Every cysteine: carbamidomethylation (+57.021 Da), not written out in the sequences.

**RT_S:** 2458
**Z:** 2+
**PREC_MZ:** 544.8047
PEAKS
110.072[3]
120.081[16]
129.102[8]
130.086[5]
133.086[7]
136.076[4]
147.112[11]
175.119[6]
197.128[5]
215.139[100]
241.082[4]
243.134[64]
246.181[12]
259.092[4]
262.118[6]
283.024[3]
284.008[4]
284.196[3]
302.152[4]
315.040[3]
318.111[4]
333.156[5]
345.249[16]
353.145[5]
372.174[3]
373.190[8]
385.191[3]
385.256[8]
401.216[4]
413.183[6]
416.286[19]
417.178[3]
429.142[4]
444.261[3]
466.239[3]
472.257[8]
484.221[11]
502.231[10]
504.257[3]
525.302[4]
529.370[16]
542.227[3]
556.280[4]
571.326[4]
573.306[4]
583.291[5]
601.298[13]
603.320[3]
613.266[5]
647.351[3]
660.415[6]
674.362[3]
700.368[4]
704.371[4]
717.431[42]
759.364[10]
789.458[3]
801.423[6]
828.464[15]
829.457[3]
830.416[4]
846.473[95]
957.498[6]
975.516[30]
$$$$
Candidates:
- LEEGMLAVVK | 0.99
Molecular formula: C48H85N11O15S
Error: +0.1 ppm
Cleavages seen: 9 of 9
Protein match: Annexin A11 (ANXA11, P50995)
Residues: 418-427
Neutral mass: 1087.595 Da
Assignments:
mz,ion
147.112,y1
246.181,y2
345.249,y3
416.286,y4
529.370,y5
660.415,y6
717.431,y7
846.473,y8
975.516,y9
243.134,b2
372.174,b3
129.102,y1-H2O
130.086,y1-NH3
828.464,y8-H2O
957.498,y9-H2O
542.227,b5-H2O
215.139,a2
241.082,EE-H2O internal
259.092,EE internal
284.196,LAV internal
302.152,GML internal
318.111,EGM internal
373.190,GMLA internal

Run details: The sample was sourced from Homo sapiens. The peptide ions were fragmented by HCD.